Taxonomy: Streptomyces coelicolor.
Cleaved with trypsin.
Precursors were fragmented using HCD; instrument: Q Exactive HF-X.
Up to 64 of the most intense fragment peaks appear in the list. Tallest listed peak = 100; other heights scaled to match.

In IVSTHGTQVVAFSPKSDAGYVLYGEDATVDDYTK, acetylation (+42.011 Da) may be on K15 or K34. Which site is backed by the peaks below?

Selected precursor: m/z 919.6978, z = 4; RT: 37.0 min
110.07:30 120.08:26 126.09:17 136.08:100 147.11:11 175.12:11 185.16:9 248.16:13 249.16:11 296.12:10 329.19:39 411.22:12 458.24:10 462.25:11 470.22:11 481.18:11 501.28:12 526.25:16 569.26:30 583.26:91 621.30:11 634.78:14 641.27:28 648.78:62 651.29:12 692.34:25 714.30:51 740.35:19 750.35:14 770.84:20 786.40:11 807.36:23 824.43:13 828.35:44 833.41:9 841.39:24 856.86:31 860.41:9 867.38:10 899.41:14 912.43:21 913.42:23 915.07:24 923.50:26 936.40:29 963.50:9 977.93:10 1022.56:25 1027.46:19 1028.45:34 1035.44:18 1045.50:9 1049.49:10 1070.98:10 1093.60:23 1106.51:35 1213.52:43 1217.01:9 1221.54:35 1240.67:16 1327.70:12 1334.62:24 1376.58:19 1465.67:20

On the basis of y5 at 641.27, y7 at 841.39 and y11 at 1213.52, the site that fits is K15, not K34. The modification is placed on K15, which gives IVSTHGTQVVAFSPK(+42.01)SDAGYVLYGEDATVDDYTK.

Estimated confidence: very strong, 99%
Identified fragments:
110.07 → imm H
120.08 → imm F
126.09 → imm K(ac)-NH3
136.08 → imm Y
147.11 → y1
185.16 → a2
248.16 → y2
411.22 → y3
462.25 → b9^2+
470.22 → int(PK(+42.01)SD)
526.25 → y4
641.27 → y5
740.35 → y6
824.43 → b8
841.39 → y7
912.43 → y8
923.50 → b9
1022.56 → b10
1027.46 → y9
1093.60 → b11
1213.52 → y11
1240.67 → b12
1327.70 → b13
1376.58 → y12